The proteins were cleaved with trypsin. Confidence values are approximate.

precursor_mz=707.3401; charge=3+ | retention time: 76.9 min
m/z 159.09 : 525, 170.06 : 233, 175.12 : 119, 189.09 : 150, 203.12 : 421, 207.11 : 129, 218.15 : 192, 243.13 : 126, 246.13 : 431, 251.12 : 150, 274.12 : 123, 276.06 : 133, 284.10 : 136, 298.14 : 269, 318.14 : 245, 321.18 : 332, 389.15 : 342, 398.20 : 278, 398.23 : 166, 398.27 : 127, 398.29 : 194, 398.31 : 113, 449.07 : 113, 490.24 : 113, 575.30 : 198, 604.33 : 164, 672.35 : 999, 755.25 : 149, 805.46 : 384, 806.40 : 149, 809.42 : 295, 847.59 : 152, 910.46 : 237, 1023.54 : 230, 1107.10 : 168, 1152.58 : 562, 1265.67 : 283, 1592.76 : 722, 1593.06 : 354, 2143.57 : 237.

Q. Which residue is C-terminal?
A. Lysine (K)

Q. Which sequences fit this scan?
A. TSFMDC(cam)LIELTHPDIEAK (99%)

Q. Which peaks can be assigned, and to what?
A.
672.35: y6
1152.58: y10
389.15: internal DC(cam)L
809.42: y7
1265.67: y11
318.14: b3-H2O
910.46: y8
1023.54: y9
575.30: y5
218.15: y2
189.09: b2

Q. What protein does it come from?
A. 116 kDa U5 small nuclear ribonucleoprotein component (A0A3Q0KJE0), residues 146 to 163.